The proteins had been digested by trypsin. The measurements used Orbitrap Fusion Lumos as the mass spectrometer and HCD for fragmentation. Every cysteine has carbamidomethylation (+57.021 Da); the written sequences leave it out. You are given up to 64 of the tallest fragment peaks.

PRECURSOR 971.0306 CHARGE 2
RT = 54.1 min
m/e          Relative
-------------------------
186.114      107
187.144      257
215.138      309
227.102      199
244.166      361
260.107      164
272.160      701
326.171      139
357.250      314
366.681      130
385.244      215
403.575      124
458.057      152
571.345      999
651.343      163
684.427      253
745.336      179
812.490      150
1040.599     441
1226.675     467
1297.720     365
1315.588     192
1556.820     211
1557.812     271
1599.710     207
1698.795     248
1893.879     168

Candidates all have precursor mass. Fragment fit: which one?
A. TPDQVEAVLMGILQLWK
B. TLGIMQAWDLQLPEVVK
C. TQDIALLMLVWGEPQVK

Chosen: B (TLGIMQAWDLQLPEVVK). Matched b and y ions stand at 0 for A, 10 for B and 0 for C.

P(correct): 99%
Peak labels: a2 (187.144), b2 (215.138), int. PE (227.102), a3 (244.166), int. MQ (260.107), b3 (272.160), int. PEV (326.171), a4 (357.250), b4 (385.244), y5 (571.345), y6 (684.427), y7 (812.490), y9 (1040.599), y10 (1226.675), y11 (1297.720), y13 (1556.820), y13 isotope (1557.812)